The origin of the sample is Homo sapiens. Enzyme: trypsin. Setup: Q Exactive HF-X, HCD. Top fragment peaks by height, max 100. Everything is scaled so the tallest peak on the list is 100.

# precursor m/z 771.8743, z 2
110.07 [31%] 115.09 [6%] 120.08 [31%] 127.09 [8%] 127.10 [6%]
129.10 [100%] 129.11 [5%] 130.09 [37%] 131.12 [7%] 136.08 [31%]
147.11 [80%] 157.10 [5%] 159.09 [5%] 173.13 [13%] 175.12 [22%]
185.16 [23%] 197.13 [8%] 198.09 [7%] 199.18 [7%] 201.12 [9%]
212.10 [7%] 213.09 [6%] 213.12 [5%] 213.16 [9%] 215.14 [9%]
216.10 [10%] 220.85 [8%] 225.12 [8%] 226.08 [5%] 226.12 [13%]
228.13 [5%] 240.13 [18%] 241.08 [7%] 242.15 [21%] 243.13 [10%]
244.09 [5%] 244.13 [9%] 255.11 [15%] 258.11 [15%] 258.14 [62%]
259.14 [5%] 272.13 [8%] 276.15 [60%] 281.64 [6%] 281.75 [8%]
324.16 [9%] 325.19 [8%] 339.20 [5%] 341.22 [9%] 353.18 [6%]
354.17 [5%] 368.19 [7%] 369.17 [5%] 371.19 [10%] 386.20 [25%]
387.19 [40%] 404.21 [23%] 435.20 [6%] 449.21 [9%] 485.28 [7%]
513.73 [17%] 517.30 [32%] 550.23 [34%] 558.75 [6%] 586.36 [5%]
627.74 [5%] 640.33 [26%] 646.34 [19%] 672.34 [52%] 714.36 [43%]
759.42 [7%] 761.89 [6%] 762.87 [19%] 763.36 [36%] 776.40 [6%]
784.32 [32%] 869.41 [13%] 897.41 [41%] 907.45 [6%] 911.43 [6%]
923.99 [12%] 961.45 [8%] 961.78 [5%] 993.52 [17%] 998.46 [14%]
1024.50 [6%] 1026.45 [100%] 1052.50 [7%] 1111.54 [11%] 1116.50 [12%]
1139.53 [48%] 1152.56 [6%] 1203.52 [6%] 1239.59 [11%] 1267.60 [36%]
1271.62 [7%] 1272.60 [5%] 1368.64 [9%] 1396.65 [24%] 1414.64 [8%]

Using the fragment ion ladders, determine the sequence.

The precursor's neutral mass is 1541.734 Da, given m/z 771.8743 and charge 2+.

In the y series, reading runs from the C-terminus and begins at water plus a proton (19.018):
y1 147.11: +128.09 = K
y2 276.15: +129.04 = E
y3 404.21: +128.06 = Q
y4 517.30: +113.09 = L/I
y5 646.34: +129.04 = E
y6 759.42: +113.08 = L/I
y8 993.52: +234.10 = a mass that would fit A + Y, or F + S, or H + P
y10 1271.62: +278.10 = a mass that would fit D + Y, or F + M
Delta mass, final y ion to intact peptide (MH+): 271.12 = a mass that would fit D + R

b series | from N-terminus | start H+ (1.007):
b2 272.13: +271.12 = a mass that would fit D + R
b3 435.20: +163.07 = Y
b4 550.23: +115.03 = D
b6 784.32: +234.09 = a mass that would fit A + Y, or F + S
b7 897.41: +113.09 = L/I
b8 1026.45: +129.04 = E
b9 1139.53: +113.08 = L/I
b10 1267.60: +128.07 = Q
b11 1396.65: +129.05 = E
The gap from the last b ion to the whole peptide (MH+, less water) is 128.08, which corresponds to K

Result: <271.12>YD<234.09>LELQEK, incomplete where a mass is shown. Read L as L or I.

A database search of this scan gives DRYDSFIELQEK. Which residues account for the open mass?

DR weighs 271.128, for the gap of 271.12.
SF weighs 234.100, for the gap of 234.09.
Total: 1541.736 Da calculated, 1541.734 Da from the precursor.

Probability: 0.99
Labelled peaks:
120.08 → F immonium
129.10 → y1-H2O
129.11 → R immonium
130.09 → y1-NH3
136.08 → Y immonium
147.11 → y1
215.14 → int(IE-CO)
225.12 → int(IE-H2O)
242.15 → int(LQ)
243.13 → int(IE)
255.11 → b2-NH3
258.11 → int(QE)
258.14 → y2-H2O
272.13 → b2
276.15 → y2
371.19 → int(ELQ)
386.20 → y3-H2O
387.19 → y3-NH3
404.21 → y3
435.20 → b3
449.21 → b7++
513.73 → b8++
517.30 → y4
550.23 → b4
646.34 → y5
714.36 → y11++
759.42 → y6
762.87 → p-H2O++
763.36 → p-NH3++
784.32 → b6
869.41 → a7
897.41 → b7
993.52 → y8
998.46 → a8
1026.45 → b8
1111.54 → a9
1139.53 → b9
1239.59 → a10
1267.60 → b10
1271.62 → y10
1368.64 → a11
1396.65 → b11